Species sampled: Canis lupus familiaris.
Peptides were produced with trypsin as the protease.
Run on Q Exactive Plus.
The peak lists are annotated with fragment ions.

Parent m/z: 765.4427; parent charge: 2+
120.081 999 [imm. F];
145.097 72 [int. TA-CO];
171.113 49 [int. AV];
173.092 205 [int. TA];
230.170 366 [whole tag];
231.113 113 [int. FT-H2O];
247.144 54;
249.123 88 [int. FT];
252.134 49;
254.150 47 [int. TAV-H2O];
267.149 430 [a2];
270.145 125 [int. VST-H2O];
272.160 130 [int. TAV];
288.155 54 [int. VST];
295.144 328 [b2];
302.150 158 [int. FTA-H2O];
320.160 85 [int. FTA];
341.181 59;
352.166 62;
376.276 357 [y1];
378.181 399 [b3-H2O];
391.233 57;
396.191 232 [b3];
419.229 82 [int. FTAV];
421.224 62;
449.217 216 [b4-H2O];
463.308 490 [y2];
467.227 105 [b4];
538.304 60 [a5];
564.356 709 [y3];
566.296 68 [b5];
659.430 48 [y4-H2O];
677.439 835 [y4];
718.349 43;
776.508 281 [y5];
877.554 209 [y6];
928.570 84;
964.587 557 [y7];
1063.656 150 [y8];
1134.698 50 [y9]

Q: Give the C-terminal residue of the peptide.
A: K, that is, lysine.

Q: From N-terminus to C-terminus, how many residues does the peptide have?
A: Peptide length = 12 residues.

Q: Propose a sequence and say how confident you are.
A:
1) FFTAVSTVLTSK[TMT6plex] 0.99

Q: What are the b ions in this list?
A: b2, b3, b4 and b5.